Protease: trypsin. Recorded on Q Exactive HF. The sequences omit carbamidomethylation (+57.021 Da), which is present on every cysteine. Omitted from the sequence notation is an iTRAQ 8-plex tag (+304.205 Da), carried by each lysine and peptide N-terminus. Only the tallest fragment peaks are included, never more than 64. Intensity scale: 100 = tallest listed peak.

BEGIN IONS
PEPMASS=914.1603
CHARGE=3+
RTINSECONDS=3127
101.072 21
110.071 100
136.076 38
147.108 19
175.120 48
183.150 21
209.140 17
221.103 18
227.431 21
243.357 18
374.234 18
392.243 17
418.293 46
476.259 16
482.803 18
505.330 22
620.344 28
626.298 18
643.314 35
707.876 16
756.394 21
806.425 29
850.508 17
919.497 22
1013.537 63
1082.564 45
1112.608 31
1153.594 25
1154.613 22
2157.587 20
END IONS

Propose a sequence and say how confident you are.
SIN[Deamidated]GELYAPLQHVSAVLPGGAADR, 0.98

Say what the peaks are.
- y1, 175.120
- y7, 643.314
- y8, 756.394
- y11, 1013.537
- y12, 1112.608
- b1, 392.243
- b2, 505.330
- b3, 620.344
- b5, 806.425
- b6, 919.497
- b7, 1082.564
- b8, 1153.594
- y7-NH3, 626.298
- int(PLQH), 476.259
- immonium Q, 101.072
- immonium H, 110.071
- immonium Y, 136.076

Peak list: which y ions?
y1, y7, y8, y11 and y12.

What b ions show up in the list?
b1, b2, b3, b5, b6, b7 and b8.

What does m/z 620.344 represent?
At m/z 620.344 the ion is b3, which denotes the first 3 residues (SIN), charge 1+.